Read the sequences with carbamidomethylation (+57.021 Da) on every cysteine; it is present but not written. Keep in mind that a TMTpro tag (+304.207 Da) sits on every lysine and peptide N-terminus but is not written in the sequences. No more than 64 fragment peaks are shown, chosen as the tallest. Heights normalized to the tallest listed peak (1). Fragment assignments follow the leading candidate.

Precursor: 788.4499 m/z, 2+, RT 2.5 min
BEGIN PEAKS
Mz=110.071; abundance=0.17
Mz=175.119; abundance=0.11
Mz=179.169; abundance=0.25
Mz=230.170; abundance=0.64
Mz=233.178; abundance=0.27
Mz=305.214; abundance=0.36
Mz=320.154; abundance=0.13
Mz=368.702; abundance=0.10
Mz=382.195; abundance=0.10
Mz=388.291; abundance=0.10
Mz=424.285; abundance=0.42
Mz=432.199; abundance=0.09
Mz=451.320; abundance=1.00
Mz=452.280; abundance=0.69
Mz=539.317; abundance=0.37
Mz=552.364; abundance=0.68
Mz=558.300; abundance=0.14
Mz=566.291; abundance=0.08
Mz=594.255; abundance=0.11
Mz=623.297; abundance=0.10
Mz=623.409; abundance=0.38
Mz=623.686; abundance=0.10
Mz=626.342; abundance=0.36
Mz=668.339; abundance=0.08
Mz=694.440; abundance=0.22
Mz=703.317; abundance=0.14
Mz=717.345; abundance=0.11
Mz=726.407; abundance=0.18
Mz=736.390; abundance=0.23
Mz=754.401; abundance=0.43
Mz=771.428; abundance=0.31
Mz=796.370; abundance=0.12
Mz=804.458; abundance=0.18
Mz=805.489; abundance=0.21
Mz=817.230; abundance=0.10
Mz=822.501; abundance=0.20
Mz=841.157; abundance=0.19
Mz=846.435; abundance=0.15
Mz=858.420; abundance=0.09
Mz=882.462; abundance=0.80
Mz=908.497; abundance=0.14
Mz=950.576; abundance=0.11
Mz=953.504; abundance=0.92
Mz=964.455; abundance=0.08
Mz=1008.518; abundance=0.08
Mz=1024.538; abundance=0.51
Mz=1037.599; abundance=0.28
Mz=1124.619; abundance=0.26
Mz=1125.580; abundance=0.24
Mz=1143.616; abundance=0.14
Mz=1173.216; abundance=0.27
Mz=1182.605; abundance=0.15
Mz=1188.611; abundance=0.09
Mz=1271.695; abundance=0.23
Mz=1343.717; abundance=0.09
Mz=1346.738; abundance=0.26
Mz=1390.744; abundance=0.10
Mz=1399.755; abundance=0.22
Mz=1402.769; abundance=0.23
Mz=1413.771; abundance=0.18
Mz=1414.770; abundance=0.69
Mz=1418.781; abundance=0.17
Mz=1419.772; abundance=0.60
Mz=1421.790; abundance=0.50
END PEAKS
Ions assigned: 305.214 -> intact tag, 424.285 -> a1, 451.320 -> y1, 452.280 -> b1, 539.317 -> b2, 552.364 -> y2, 623.409 -> y3, 626.342 -> b3, 694.440 -> y4, 726.407 -> a4, 736.390 -> b4-H2O, 754.401 -> b4, 805.489 -> y5-NH3, 822.501 -> y5, 882.462 -> b5, 950.576 -> y6, 953.504 -> b6, 1024.538 -> b7, 1037.599 -> y7, 1124.619 -> y8, 1125.580 -> b8
Top hit: FSSQQAATK
Est. probability: 99%
Monoisotopic mass: 1574.8914 Da
Explained intensity: 52%
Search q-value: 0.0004
Protein match: PC4 and SFRS1-interacting protein (PSIP1, O75475)

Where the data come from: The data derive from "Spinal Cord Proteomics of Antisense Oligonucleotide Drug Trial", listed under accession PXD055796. The biological material was derived from Homo sapiens. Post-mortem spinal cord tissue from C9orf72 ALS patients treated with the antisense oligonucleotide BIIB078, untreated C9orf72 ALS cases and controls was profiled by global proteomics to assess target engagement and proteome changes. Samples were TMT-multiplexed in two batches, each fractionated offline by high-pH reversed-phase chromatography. Experimental condition: run type: fraction series; material: spinal cord tissue; extract: high-pH reversed-phase peptide fraction; fraction: 05. Proteins were cut into peptides with trypsin. Run on Orbitrap Astral, fragmented with HCD.